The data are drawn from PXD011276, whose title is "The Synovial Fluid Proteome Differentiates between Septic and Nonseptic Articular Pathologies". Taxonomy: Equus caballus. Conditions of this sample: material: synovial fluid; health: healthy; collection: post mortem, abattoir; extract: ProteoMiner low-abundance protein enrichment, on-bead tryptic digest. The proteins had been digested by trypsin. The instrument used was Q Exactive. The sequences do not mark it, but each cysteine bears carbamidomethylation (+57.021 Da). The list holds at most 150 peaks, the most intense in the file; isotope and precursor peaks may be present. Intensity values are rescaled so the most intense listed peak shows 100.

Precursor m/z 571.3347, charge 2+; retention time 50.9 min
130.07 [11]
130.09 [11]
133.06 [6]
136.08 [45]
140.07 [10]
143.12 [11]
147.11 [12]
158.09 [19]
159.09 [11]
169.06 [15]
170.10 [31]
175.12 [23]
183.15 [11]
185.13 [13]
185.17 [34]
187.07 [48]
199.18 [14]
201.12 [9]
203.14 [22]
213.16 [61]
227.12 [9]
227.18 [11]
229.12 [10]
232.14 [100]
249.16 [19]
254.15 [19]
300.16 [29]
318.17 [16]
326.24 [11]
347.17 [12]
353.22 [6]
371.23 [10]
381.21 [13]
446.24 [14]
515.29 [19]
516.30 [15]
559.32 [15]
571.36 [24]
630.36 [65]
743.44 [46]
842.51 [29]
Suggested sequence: EGIVIALVDGR
Assignment confidence: very strong, 99%
Modified residues: none
Molecular formula: C50H88N14O16
Calculated mass: 1140.6503 Da
Error: +4.0 ppm
Intensity explained: 60%
Bond coverage: 9 of 10
Protein: Fibroblast activation protein alpha (FAP, A0A3Q2HB68)
Fragment assignments: [(158.09, "y1-NH3"), (169.06, "b2-H2O"), (175.12, "y1"), (185.13, "IA internal"), (185.17, "IV-CO internal"), (187.07, "b2"), (213.16, "IV internal"), (232.14, "y2"), (300.16, "b3"), (326.24, "IVI internal"), (347.17, "y3"), (381.21, "b4-H2O"), (446.24, "y4"), (559.32, "y5"), (630.36, "y6"), (743.44, "y7"), (842.51, "y8")]